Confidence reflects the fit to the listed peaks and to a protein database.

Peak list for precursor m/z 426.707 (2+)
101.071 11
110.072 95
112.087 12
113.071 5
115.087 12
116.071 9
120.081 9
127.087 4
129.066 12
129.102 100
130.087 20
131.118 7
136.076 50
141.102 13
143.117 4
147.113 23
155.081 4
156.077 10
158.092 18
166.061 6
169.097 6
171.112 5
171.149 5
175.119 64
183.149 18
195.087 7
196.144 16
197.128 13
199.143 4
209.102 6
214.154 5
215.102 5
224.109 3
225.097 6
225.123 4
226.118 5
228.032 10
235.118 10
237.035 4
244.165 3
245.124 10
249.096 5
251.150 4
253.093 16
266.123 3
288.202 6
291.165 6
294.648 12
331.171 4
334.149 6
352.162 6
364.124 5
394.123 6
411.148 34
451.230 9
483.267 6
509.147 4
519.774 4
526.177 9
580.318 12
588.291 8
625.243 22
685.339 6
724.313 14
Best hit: KVVDC(mmts)SR - 99%
Mods: methylthio (MMTS) blocking on C5
Cleavages seen: 5 of 6
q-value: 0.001
Precursor neutral mass: 851.399 Da
Order not shown by the fragments: C5-S6
Annotated peaks:
- y1, 175.12
- y3, 411.15
- y4, 526.18
- y5, 625.24
- y6, 724.31
- y1-NH3, 158.09
- y2-NH3, 245.12
- y3-NH3, 394.12
- y4-NH3, 509.15
- R-NH3 immonium, 112.09

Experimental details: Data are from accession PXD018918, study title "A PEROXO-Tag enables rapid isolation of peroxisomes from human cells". The sample was obtained from Homo sapiens. Recorded for this sample: strain: HEK293T; material: whole-cell lysate; extract: none (whole-cell digest); pool: Control-PEROXO and HA-PEROXO cells combined, high pH fractionated. Proteins were cut into peptides with trypsin. The instrument used was Q Exactive HF-X.